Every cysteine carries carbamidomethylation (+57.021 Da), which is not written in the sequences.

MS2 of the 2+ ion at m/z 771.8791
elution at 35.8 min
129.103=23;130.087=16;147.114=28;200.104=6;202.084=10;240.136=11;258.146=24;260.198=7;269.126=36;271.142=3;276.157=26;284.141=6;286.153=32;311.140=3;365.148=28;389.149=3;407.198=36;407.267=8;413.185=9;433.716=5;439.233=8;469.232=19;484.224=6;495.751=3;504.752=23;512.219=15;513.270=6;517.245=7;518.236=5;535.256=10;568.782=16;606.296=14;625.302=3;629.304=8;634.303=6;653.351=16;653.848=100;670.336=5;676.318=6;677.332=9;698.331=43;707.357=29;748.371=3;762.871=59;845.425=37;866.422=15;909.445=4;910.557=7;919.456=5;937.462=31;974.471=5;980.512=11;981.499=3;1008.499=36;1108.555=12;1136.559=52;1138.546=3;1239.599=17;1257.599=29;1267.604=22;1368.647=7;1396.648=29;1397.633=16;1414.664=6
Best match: ERPWEPAAAQMEK
Match confidence: near certain
Alternative assignments: n/a
Modified residues: none | Calculated monoisotopic mass: 1541.7297 Da | Bond coverage: 11 of 12 | Protein match: Breast cancer anti-estrogen resistance protein 3 (BCAR3, O75815) | Protein's organism: Homo sapiens | Precursor neutral mass: 1541.744 Da
Peaks accounted for: 762.871 -> parent-18^2+, 1136.559 -> b10, 698.331 -> b5, 845.425 -> y8, 1008.499 -> b9, 407.198 -> y3, 269.126 -> b2-17, 286.153 -> b2, 937.462 -> b8, 707.357 -> y12^2+, 1396.648 -> b12, 1257.599 -> y11, 147.114 -> y1, 276.157 -> y2, 258.146 -> y2-18, 504.752 -> b9^2+, 129.103 -> y1-18, 1267.604 -> b11, 469.232 -> b8^2+, 1239.599 -> y11-18, 568.782 -> b10^2+, 130.087 -> y1-17, 866.422 -> b7, 606.296 -> y5, 1108.555 -> a10, 240.136 -> int(PAA), 535.256 -> y4, 677.332 -> y6, 413.185 -> int(PWE), 629.304 -> y11^2+, 439.233 -> int(PAAAQ), 1368.647 -> a12, 517.245 -> y4-18, 200.104 -> int(AQ), 284.141 -> int(PW), 634.303 -> b11^2+, 484.224 -> int(WEPA), 670.336 -> a5, 518.236 -> y4-17, 433.716 -> b7^2+, 919.456 -> b8-18, 974.471 -> y9, 495.751 -> b9-18^2+, 748.371 -> y7, 625.302 -> b11-18^2+, 271.142 -> int(AAQ), 389.149 -> int(QME)

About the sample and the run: Species: Homo sapiens. The protease used was trypsin. Fragmentation type: HCD.